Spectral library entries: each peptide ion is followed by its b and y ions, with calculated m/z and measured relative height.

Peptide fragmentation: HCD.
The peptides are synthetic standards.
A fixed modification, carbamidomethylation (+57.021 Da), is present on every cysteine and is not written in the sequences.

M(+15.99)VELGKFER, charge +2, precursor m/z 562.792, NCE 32
175.119 <1833> "y1"
247.111 <3379> "b2"
304.162 <445> "y2"
318.677 <146> "y5++"
375.219 <731> "y6++"
376.154 <4426> "b3"
439.740 <1489> "y7++"
451.230 <2126> "y3"
489.274 <700> "y8++"
546.259 <128> "b5"
579.325 <995> "y4"
636.346 <7353> "y5"
674.354 <62> "b6"
749.430 <6381> "y6"
821.423 <82> "b7"
878.473 <9999> "y7"
950.465 <179> "b8"
977.541 <1235> "y8"

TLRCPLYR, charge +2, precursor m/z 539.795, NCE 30
175.119 <9999> "y1"
215.139 <1249> "b2"
338.182 <1405> "y2"
371.240 <1133> "b3"
531.271 <8866> "b4"
548.319 <3232> "y4"
708.350 <2661> "y5"
741.408 <2990> "b6"
864.451 <985> "y6"
904.471 <2881> "b7"

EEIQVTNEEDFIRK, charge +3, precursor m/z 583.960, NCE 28
147.113 <419> "y1"
259.092 <3293> "b2"
282.187 <321> "y4++"
303.214 <676> "y2"
339.700 <189> "y5++"
372.177 <354> "b3"
404.222 <270> "y6++"
416.298 <308> "y3"
468.743 <367> "y7++"
500.235 <182> "b4"
525.764 <1806> "y8++"
563.366 <919> "y4"
576.288 <9687> "y9++"
599.304 <172> "b5"
625.822 <9999> "y10++"
678.393 <967> "y5"
689.852 <6181> "y11++"
700.351 <32> "b6"
746.394 <3017> "y12++"
807.436 <812> "y6"
810.915 <252> "y13++"
936.479 <537> "y7"
1050.521 <541> "y8"
1151.569 <886> "y9"
1250.638 <337> "y10"

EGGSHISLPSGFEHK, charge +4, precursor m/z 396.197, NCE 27
142.589 <143> "y2++"
147.113 <805> "y1"
267.801 <3357> "y7+++"
280.645 <730> "y4++"
284.172 <2248> "y2"
309.156 <1000> "y5++"
352.672 <1092> "y6++"
401.198 <9999> "y7++"
413.214 <848> "y3"
457.740 <138> "y8++"
465.905 <444> "y13+++"
484.913 <580> "y14+++"
560.283 <1121> "y4"
617.304 <3969> "y5"
668.300 <131> "b7"
704.336 <5771> "y6"
781.384 <180> "b8"
801.389 <2384> "y7"

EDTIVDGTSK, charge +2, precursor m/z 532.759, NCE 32
147.113 <300> "y1"
234.145 <1128> "y2"
245.077 <1290> "b2"
303.658 <35> "y6++"
335.193 <341> "y3"
346.124 <970> "b3"
360.200 <150> "y7++"
392.214 <2807> "y4"
410.724 <35> "y8++"
468.238 <32> "y9++"
507.241 <4768> "y5"
558.277 <11> "b5"
606.309 <9999> "y6"
719.393 <1889> "y7"
820.441 <1495> "y8"
935.468 <324> "y9"

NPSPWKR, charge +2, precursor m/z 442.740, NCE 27
175.119 <1478> "y1"
212.103 <4016> "b2"
293.677 <1871> "y4++"
299.135 <980> "b3"
303.214 <271> "y2"
337.193 <4406> "y5++"
385.719 <9945> "y6++"
489.293 <604> "y3"
586.346 <9999> "y4"
673.378 <4357> "y5"
710.362 <220> "b6"
770.431 <1592> "y6"

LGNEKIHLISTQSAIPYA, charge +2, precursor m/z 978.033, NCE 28
253.118 <1158> "y2"
285.156 <168> "b3"
350.171 <9999> "y3"
414.198 <142> "b4"
463.255 <549> "y4"
509.806 <131> "b9++"
542.293 <155> "b5"
655.377 <371> "b6"
667.875 <525> "b12++"
707.390 <62> "y13++"
711.391 <757> "b13++"
746.910 <3523> "b14++"
792.436 <357> "b7"
803.452 <2693> "b15++"
851.978 <269> "b16++"
905.520 <777> "b8"
933.510 <553> "b17++"
1018.604 <1454> "b9"
1105.636 <245> "b10"
1206.684 <181> "b11"
1334.743 <273> "b12"
1421.775 <184> "b13"
1492.812 <1076> "b14"
1605.896 <4360> "b15"

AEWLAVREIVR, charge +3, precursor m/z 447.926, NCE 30
175.119 <613> "y1"
201.087 <910> "b2"
274.187 <50> "y2"
336.711 <92> "y5++"
386.245 <324> "y6++"
387.166 <144> "b3"
387.271 <135> "y3"
421.764 <1921> "y7++"
478.306 <3454> "y8++"
500.250 <29> "b4"
516.314 <133> "y4"
571.346 <9999> "y9++"
635.867 <1307> "y10++"
842.521 <30> "y7"